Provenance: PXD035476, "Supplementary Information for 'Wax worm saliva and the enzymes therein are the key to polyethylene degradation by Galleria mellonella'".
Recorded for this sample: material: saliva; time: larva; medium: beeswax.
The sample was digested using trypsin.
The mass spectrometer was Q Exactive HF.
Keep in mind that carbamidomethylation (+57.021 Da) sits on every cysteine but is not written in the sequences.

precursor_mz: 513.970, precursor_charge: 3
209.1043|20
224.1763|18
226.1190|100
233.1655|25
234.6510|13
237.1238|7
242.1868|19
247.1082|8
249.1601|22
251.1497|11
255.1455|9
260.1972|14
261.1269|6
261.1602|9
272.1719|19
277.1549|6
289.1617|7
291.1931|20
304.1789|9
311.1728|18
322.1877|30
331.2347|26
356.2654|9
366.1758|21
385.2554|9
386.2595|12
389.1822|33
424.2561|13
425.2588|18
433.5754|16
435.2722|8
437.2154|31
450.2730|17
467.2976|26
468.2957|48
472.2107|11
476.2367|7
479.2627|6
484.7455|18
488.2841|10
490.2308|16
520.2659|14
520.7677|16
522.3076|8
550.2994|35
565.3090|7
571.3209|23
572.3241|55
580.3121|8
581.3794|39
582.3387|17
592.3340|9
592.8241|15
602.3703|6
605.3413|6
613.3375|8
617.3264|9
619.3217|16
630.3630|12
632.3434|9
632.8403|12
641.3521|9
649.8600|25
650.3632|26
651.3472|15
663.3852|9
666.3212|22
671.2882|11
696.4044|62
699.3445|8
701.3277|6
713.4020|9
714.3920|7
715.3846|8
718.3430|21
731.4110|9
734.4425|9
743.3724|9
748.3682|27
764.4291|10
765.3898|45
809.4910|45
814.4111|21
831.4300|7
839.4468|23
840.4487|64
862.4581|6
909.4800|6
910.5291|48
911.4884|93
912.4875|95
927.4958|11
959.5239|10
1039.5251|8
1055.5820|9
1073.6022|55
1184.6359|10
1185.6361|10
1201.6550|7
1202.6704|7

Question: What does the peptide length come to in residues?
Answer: The peptide has 13 residues.

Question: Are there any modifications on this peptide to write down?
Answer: Nope.

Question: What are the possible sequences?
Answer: KLPQYTLDLHAIK, 0.99

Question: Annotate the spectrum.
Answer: y2+ at 260.1972, y3+ at 331.2347, y4+ at 468.2957, y4++ at 234.6510, y5+ at 581.3794, y5++ at 291.1931, y6+ at 696.4044, y7+ at 809.4910, y9+ at 1073.6022, y10+ at 1201.6550, y11++ at 649.8600, y11+++ at 433.5754, b2+ at 242.1868, b4+ at 467.2976, b5+ at 630.3630, b6+ at 731.4110, b8+ at 959.5239, b10++ at 605.3413, y10-NH3+ at 1184.6359, y10-H2O++ at 592.3340, y10-NH3++ at 592.8241, y11-NH3++ at 641.3521, b2-H2O+ at 224.1763, b4-NH3+ at 450.2730, b5-NH3+ at 613.3375, b6-H2O+ at 713.4020, b9-NH3+ at 1055.5820, b11-NH3++ at 632.3434, a5+ at 602.3703, int(LHA) at 322.1877, int(DLH) at 366.1758, int(PQY) at 389.1822, int(LHAI) at 435.2722, int(DLHA) at 437.2154, int(LDLH) at 479.2627, int(PQYT) at 490.2308, int(PQYTLD) at 718.3430, b11-NH3++ isotope at 632.8403, y11++ isotope at 650.3632, y10-NH3+ isotope at 1185.6361